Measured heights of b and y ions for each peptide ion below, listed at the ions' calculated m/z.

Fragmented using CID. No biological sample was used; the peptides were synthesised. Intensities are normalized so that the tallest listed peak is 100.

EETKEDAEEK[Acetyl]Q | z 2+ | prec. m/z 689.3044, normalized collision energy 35
259.092 6 b2
317.182 93 y2
323.656 2 y5++
360.140 3 b3
445.691 3 y7++
446.225 71 y3
488.235 7 b4
509.738 4 y8++
560.262 23 y9++
575.267 54 y4
616.270 60 b10++
617.278 27 b5
624.783 6 y10++
646.304 34 y5
732.305 28 b6
761.331 20 y6
803.342 48 b7
890.374 23 y7
932.384 92 b8
1018.469 11 y8
1061.427 71 b9
1119.516 24 y9
1231.532 100 b10

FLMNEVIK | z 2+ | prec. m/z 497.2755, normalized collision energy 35
147.113 1 y1
244.658 2 y4++
260.197 3 y2
261.160 27 b2
359.265 2 y3
367.199 2 y6++
392.200 3 b3
423.741 4 y7++
488.308 13 y4
602.351 13 y5
733.391 100 y6
734.354 33 b6
846.475 5 y7
847.438 5 b7

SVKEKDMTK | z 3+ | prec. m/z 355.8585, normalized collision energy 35
147.113 7 y1
187.108 16 b2
247.618 4 y4++
248.160 7 y2
286.674 3 b5++
311.665 12 y5++
315.203 1 b3
344.187 45 b6++
376.186 4 y6++
379.201 14 y3
409.707 3 b7++
440.234 100 y7++
444.245 4 b4
460.231 12 b8++
489.768 12 y8++
494.228 20 y4
572.340 3 b5
622.323 1 y5
751.365 4 y6

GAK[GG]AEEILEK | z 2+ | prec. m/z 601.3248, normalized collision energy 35
276.155 5 y2
371.204 45 b3
389.239 13 y3
442.241 14 b4
502.324 10 y4
528.272 3 b9++
537.295 100 y8++
571.283 7 b5
572.814 16 y9++
631.366 12 y5
700.326 5 b6
760.409 26 y6
813.410 11 b7
831.446 78 y7
926.494 9 b8
1055.537 11 b9
1073.584 2 y8

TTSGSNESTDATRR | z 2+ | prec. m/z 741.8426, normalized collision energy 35
331.220 3 y2
347.156 13 b4
403.709 7 y7++
432.268 1 y3
468.231 6 y8++
503.305 100 y4
525.252 6 y9++
548.231 3 b6
568.768 6 y10++
597.279 13 y11++
618.332 3 y5
640.795 34 y12++
677.274 12 b7
691.319 13 y13++
719.379 7 y6
764.306 4 b8
806.411 15 y7
865.353 1 b9
935.454 1 y8
980.380 36 b10
1280.583 3 y12
1308.566 22 b13

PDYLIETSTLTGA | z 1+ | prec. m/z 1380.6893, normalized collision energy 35
489.234 5 b4
602.318 15 b5
731.361 35 b6
779.378 8 y8
832.409 38 b7
892.462 5 y9
919.441 20 b8
1020.488 22 b9
1133.573 52 b10
1168.610 3 y11
1234.620 100 b11
1291.642 40 b12

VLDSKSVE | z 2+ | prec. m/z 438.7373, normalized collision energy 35
148.060 3 y1
213.160 31 b2
328.187 5 b3
389.203 4 y7++
415.219 2 b4
462.256 1 y4
549.288 6 y5
664.315 100 y6
729.414 8 b7
777.399 6 y7

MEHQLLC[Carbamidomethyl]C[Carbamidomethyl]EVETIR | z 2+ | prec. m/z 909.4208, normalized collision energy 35
288.203 1 y2
389.251 7 y3
398.149 8 b3
518.293 10 y4
526.208 13 b4
617.362 11 y5
639.292 22 b5
710.850 3 y11++
715.299 1 b11++
746.404 6 y6
752.376 25 b6
779.379 100 y12++
843.901 2 y13++
1066.466 62 y8
1072.437 3 b8
1179.550 59 y9
1201.480 6 b9
1292.634 44 y10
1300.548 10 b10
1420.692 21 y11
1429.591 8 b11
1530.639 1 b12
1643.723 3 b13

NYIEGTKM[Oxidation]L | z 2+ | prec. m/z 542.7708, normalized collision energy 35
278.114 43 b2
279.137 27 y2
391.198 70 b3
404.218 6 y7++
407.232 13 y3
477.223 45 b8++
485.749 32 y8++
508.280 8 y4
520.240 53 b4
565.301 49 y5
577.262 4 b5
678.309 12 b6
694.344 76 y6
806.404 40 b7
807.428 100 y7
953.440 13 b8